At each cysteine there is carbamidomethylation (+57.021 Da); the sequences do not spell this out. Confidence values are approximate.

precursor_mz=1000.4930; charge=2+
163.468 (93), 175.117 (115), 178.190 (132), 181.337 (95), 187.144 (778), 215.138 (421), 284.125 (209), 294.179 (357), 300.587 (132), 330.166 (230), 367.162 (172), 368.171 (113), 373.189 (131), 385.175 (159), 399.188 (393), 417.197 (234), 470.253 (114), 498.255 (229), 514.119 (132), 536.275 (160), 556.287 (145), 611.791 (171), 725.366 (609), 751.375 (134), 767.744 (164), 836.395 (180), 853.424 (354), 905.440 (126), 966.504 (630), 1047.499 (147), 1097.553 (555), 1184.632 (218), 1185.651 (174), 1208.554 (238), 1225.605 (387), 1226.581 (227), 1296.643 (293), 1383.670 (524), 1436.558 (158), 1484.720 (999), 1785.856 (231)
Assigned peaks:
187.144	a2
215.138	b2
294.179	y2
330.166	b3
373.189	internal QML
399.188	b4-18
417.197	b4
498.255	b5-18
725.366	y6
836.395	y7-17
853.424	y7
966.504	y8
1097.553	y9
1225.605	y10
1296.643	y11
1383.670	y12
1484.720	y13
1785.856	y16
Proposed sequence: TIDSVTSAQMLQGCTIFK - 0.99
Modified residues: only the fixed ones
Calculated monoisotopic mass: 1998.9754 Da
Precursor mass error: -2.0 ppm
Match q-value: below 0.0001
Precursor neutral mass: 1998.971 Da

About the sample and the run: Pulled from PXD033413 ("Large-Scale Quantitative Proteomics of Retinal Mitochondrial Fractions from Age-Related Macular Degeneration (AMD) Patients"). The sample analysed here came from Homo sapiens. The sample: material: retinal pigment epithelium, organelle-enriched fraction; clinical group: early AMD (Minnesota Grading System stage 2). The peptides result from digestion with trypsin. Mass spectrometer: Orbitrap Fusion Lumos.